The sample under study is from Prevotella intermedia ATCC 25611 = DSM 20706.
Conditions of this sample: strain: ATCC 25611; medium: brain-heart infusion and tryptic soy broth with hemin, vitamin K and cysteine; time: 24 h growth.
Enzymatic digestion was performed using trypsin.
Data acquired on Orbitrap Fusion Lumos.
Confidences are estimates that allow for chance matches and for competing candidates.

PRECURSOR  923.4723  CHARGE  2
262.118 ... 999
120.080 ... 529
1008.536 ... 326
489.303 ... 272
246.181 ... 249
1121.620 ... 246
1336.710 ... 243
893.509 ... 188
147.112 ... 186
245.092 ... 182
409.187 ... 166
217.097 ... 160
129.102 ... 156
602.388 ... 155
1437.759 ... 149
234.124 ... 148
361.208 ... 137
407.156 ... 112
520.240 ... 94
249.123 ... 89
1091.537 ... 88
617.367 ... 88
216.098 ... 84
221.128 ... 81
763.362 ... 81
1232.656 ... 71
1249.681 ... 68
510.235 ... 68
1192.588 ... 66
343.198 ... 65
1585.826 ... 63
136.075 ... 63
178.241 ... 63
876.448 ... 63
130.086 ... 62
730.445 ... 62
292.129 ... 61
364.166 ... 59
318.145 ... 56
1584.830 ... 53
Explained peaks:
ion	m/z
y1+	147.112
y2+	246.181
y3+	361.208
y4+	489.303
y5+	602.388
y6+	730.445
y7+	893.509
y8+	1008.536
y9+	1121.620
y10+	1249.681
y11+	1336.710
y12+	1437.759
y13+	1584.830
b2+	262.118
b3+	409.187
b4+	510.235
y1-H2O+	129.102
y1-NH3+	130.086
y3-H2O+	343.198
y10-NH3+	1232.656
b2-NH3+	245.092
a2+	234.124
int(SQ)	216.098
int(FT-CO)	221.128
int(FT)	249.123
int(YQ)	292.129
int(DYQ)	407.156
int(QIDY)	520.240
imm. F	120.080
imm. Y	136.075
y13+ iso1	1585.826
Hits:
  FNFTSQIDYQIKDVK (prob. 0.99)
Molecular formula: C85H128N20O26; Calculated monoisotopic mass: 1844.9309 Da; Precursor error: -0.4 ppm; Intensity explained: 88%; Measured neutral mass: 1844.930 Da